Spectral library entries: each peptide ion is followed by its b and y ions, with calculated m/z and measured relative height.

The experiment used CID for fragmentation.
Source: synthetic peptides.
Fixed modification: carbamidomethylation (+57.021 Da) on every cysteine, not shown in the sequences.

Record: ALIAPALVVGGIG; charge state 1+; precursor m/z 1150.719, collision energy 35
```
[369.250]=1 b4+
[402.235]=1 y5+
[466.302]=1 b5+
[501.303]=1 y6+
[537.340]=1 b6+
[614.387]=1 y7+
[650.424]=2 b7+
[685.424]=1 y8+
[749.492]=9 b8+
[782.477]=7 y9+
[848.560]=14 b9+
[853.514]=4 y10+
[905.582]=9 b10+
[962.603]=36 b11+
[966.598]=1 y11+
[1075.687]=100 b12+
[1079.682]=1 y12+
```

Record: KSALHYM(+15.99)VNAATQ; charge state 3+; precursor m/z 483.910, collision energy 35
```
[147.076]=64 y1+
[216.134]=1 b2+
[248.124]=100 y2+
[269.161]=5 b5++
[287.171]=1 b3+
[319.161]=4 y3+
[350.692]=8 b6++
[400.255]=4 b4+
[424.210]=11 b7++
[504.241]=1 y5+
[525.737]=1 y9++
[530.766]=13 b9++
[537.314]=32 b5+
[566.284]=42 b10++
[582.279]=1 y10++
[661.314]=5 y12++
[700.378]=1 b6+
[750.345]=1 y7+
[847.413]=1 b7+
[946.482]=1 b8+
[1060.524]=1 b9+
[1131.562]=1 b10+
[1202.599]=1 b11+
```

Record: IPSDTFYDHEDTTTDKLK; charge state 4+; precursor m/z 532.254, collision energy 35
```
[168.444]=1 y4+++
[194.650]=5 y3++
[202.127]=2 y5+++
[211.144]=19 b2+
[235.810]=1 y6+++
[252.163]=3 y4++
[260.197]=11 y2+
[269.492]=1 y7+++
[298.176]=4 b3+
[302.687]=17 y5++
[350.849]=1 y9+++
[353.211]=7 y6++
[388.292]=14 y3+
[396.535]=34 y10+++
[403.735]=39 y7++
[413.203]=16 b4+
[434.877]=12 y11+++
[461.248]=13 y8++
[489.232]=32 y12+++
[503.319]=28 y4+
[514.251]=100 b5+
[525.769]=10 y9++
[538.255]=4 y13+++
[571.937]=38 y14+++
[594.299]=25 y10++
[603.259]=8 b10++
[604.366]=69 y5+
[610.279]=14 y15+++
[622.939]=9 b16+++
[660.634]=69 b17+++
[660.773]=69 b11++
[661.319]=44 b6+
[705.414]=18 y6+
[711.296]=33 b12++
[733.344]=52 y12++
[761.820]=6 b13++
[806.462]=19 y7+
[806.878]=19 y13++
[812.344]=1 b14++
[824.383]=2 b7+
[857.402]=40 y14++
[869.858]=13 b15++
[914.915]=26 y15++
[921.489]=4 y8+
[933.905]=11 b16++
[939.409]=6 b8+
[958.431]=20 y16++
[990.447]=1 b17++
[1050.531]=1 y9+
[1187.590]=1 y10+
```

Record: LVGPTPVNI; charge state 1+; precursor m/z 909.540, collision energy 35
```
[270.181]=1 b3+
[345.213]=1 y3+
[367.234]=1 b4+
[442.266]=38 y4+
[468.282]=5 b5+
[543.314]=2 y5+
[565.334]=2 b6+
[640.366]=14 y6+
[664.403]=29 b7+
[697.388]=100 y7+
[778.446]=18 b8+
[796.456]=4 y8+
```

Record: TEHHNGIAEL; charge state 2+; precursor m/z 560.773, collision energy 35
```
[231.098]=1 b2+
[261.145]=2 y2+
[310.133]=1 b5++
[332.182]=3 y3+
[338.644]=1 b6++
[368.156]=1 b3+
[377.198]=1 y7++
[395.186]=5 b7++
[430.704]=14 b8++
[445.728]=8 y8++
[495.225]=100 b9++
[502.287]=1 y5+
[505.215]=3 b4+
[510.249]=1 y9++
[616.330]=1 y6+
[619.258]=2 b5+
[676.280]=2 b6+
[753.389]=2 y7+
[789.364]=14 b7+
[860.401]=13 b8+
[890.448]=3 y8+
[989.444]=2 b9+
[1019.490]=1 y9+
```

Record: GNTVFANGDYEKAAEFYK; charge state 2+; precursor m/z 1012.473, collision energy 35
```
[310.176]=5 y2+
[372.188]=11 b4+
[457.245]=20 y3+
[519.256]=16 b5+
[574.785]=3 y9++
[586.287]=26 y4+
[590.293]=4 b6+
[632.298]=2 y10++
[648.796]=13 b12++
[657.324]=19 y5+
[684.315]=20 b13++
[704.336]=12 b7+
[728.361]=42 y6+
[753.349]=31 y13++
[761.358]=13 b8+
[784.355]=17 b15++
[826.883]=61 y14++
[856.456]=34 y7+
[876.385]=32 b9+
[876.417]=32 y15++
[926.941]=41 y16++
[939.421]=23 b17++
[983.963]=36 y17++
[985.499]=100 y8+
[1039.448]=55 b10+
[1148.562]=41 y9+
[1168.491]=20 b11+
[1263.589]=13 y10+
[1296.585]=19 b12+
[1320.611]=39 y11+
[1367.623]=16 b13+
[1434.654]=45 y12+
[1438.660]=19 b14+
[1505.691]=73 y13+
[1567.702]=15 b15+
[1652.759]=60 y14+
[1714.771]=12 b16+
[1751.828]=2 y15+
[1877.834]=5 b17+
```

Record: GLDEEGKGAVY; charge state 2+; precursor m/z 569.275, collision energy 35
```
[171.113]=1 b2+
[182.081]=23 y1+
[269.155]=1 y5++
[281.150]=14 y2+
[286.140]=3 b3+
[352.187]=1 y3+
[362.187]=1 y7++
[365.174]=1 b7++
[393.685]=1 b8++
[409.208]=2 y4+
[415.182]=5 b4+
[429.204]=4 b9++
[478.738]=25 b10++
[484.222]=7 y9++
[537.303]=3 y5+
[544.225]=9 b5+
[594.325]=16 y6+
[601.246]=2 b6+
[723.367]=9 y7+
[729.341]=7 b7+
[786.363]=3 b8+
[852.410]=4 y8+
[857.400]=32 b9+
[956.468]=100 b10+
[967.437]=10 y9+
```

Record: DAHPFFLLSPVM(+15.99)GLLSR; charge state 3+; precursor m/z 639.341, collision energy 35
```
[187.071]=1 b2+
[211.095]=1 b4++
[262.151]=7 y2+
[273.174]=1 y5++
[324.130]=3 b3+
[346.692]=4 y6++
[358.164]=1 b6++
[375.235]=11 y3+
[396.226]=2 y7++
[414.706]=5 b7++
[421.183]=1 b4+
[444.752]=100 y8++
[471.248]=30 b8++
[488.268]=58 y9++
[488.319]=58 y4+
[514.764]=34 b9++
[545.341]=29 y5+
[563.290]=4 b10++
[568.251]=1 b5+
[601.352]=3 y11++
[612.824]=16 b11++
[674.886]=1 y12++
[686.342]=17 b12++
[692.376]=23 y6+
[714.853]=4 b13++
[715.320]=8 b6+
[748.421]=1 y13++
[771.395]=16 b14++
[791.444]=10 y7+
[796.947]=2 y14++
[828.404]=39 b7+
[865.477]=1 y15++
[871.453]=6 b16++
[888.497]=48 y8+
[941.488]=30 b8+
[975.529]=20 y9+
[1028.520]=36 b9+
[1088.613]=1 y10+
[1125.573]=1 b10+
[1224.641]=1 b11+
[1428.698]=1 b13+
```

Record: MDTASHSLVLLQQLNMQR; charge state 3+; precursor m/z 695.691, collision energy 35
```
[247.075]=1 b2+
[303.178]=11 y2+
[322.129]=1 b6++
[331.176]=1 y5++
[348.122]=1 b3+
[365.645]=1 b7++
[395.205]=4 y6++
[419.159]=1 b4+
[422.187]=1 b8++
[434.218]=23 y3+
[459.235]=8 y7++
[471.721]=3 b9++
[506.192]=2 b5+
[515.777]=9 y8++
[528.263]=17 b10++
[548.261]=72 y4+
[572.319]=11 y9++
[584.805]=41 b11++
[621.853]=3 y10++
[643.250]=3 b6+
[648.834]=45 b12++
[661.345]=43 y5+
[678.395]=6 y11++
[712.864]=60 b13++
[721.911]=1 y12++
[730.282]=1 b7+
[769.406]=100 b14++
[789.404]=36 y6+
[790.440]=9 y13++
[826.427]=49 b15++
[833.956]=2 y14++
[843.367]=5 b8+
[869.475]=2 y15++
[891.948]=52 b16++
[917.462]=36 y7+
[942.435]=28 b9+
[955.977]=22 b17++
[977.512]=3 y17++
[1030.546]=7 y8+
[1055.519]=33 b10+
[1143.630]=2 y9+
[1168.603]=17 b11+
[1242.699]=1 y10+
[1296.662]=6 b12+
[1424.720]=1 b13+
[1537.804]=1 b14+
[1782.888]=1 b16+
```